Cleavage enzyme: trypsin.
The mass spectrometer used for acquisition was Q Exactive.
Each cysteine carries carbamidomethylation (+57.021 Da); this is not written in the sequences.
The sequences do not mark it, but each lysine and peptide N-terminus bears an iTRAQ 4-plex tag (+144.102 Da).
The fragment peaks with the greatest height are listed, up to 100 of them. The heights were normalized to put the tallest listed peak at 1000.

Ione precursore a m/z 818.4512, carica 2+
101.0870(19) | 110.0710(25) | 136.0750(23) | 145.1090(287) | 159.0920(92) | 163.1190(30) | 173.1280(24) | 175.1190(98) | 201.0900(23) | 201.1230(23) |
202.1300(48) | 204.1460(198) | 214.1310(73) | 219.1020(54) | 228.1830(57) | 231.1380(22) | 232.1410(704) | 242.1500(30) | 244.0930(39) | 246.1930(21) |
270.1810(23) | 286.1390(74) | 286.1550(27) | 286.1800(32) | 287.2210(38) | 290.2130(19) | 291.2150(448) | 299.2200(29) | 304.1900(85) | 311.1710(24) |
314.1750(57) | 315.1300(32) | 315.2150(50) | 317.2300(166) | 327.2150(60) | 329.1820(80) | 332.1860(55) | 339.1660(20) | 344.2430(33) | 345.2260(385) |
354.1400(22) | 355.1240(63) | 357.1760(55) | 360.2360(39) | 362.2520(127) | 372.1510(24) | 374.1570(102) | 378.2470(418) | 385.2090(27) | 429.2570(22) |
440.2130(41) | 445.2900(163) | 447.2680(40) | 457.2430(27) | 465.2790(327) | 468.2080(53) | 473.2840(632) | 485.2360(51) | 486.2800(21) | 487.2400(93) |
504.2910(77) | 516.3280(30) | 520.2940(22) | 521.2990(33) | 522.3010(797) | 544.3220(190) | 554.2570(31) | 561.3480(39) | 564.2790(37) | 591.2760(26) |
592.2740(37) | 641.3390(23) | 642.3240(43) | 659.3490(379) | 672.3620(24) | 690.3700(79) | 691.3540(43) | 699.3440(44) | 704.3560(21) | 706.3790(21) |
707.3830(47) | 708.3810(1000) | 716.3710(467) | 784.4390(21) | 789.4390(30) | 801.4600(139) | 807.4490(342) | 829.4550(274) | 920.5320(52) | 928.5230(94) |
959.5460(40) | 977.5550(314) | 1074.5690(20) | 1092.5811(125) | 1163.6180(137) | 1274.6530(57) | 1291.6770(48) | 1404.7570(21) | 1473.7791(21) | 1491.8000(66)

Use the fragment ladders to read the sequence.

Neutral mass 1634.888 Da (precursor m/z 818.4512, 2+).

Here is the y series, read from the C-terminus and starting from water plus a proton (19.018):
y1 291.2150: +272.1972 = K(+144.10)
y2 378.2470: +87.0320 = S
y3 465.2790: +87.0320 = S
y4 522.3010: +57.0220 = G
y5 708.3810: +186.0800 = W
y6 807.4490: +99.0680 = V
y7 920.5320: +113.0830 = L/I
y8 977.5550: +57.0230 = G
y9 1092.5811: +115.0261 = D
y10 1163.6180: +71.0369 = A
y11 1291.6770: +128.0590 = Q
y12 1404.7570: +113.0800 = L/I
From the last y ion to the whole peptide (MH+): 231.14 = S with the terminal +144.10

b ladder, read from the N-terminal end, beginning with a proton (1.007):
b1 232.1410: +231.1337 = S with the terminal +144.10
b2 345.2260: +113.0850 = L/I
b3 473.2840: +128.0580 = Q
b4 544.3220: +71.0380 = A
b5 659.3490: +115.0270 = D
b6 716.3710: +57.0220 = G
b7 829.4550: +113.0840 = L/I
b8 928.5230: +99.0680 = V

The peptide that matches is SIQADGLVWGSSK, with a calculated mass of 1634.887 Da. Caveat: nothing in these steps tells L from I.

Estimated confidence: firm
Explained peaks:
291.2150	y1 +K
378.2470	y2 +S
465.2790	y3 +S
522.3010	y4 +G
708.3810	y5 +W
807.4490	y6 +V
920.5320	y7 +L
977.5550	y8 +G
1092.5811	y9 +D
1163.6180	y10 +A
1291.6770	y11 +Q
1404.7570	y12 +I
232.1410	b1 +S
345.2260	b2 +I
473.2840	b3 +Q
544.3220	b4 +A
659.3490	b5 +D
716.3710	b6 +G
829.4550	b7 +L
928.5230	b8 +V
360.2360	y2-H2O
447.2680	y3-H2O
504.2910	y4-H2O
690.3700	y5-H2O
691.3540	y5-NH3
789.4390	y6-H2O
959.5460	y8-H2O
1074.5690	y9-H2O
1274.6530	y11-NH3
327.2150	b2-H2O
641.3390	b5-H2O
642.3240	b5-NH3
699.3440	b6-NH3
204.1460	a1
317.2300	a2
445.2900	a3
516.3280	a4
801.4600	a7
242.1500	int IQ
244.0930	int ADG
270.1810	int GLV
286.1390	int DGL
286.1550	int VW
315.1300	int QAD
357.1760	int ADGL
372.1510	int QADG
385.2090	int DGLV
159.0920	imm(W)
145.1090	whole tag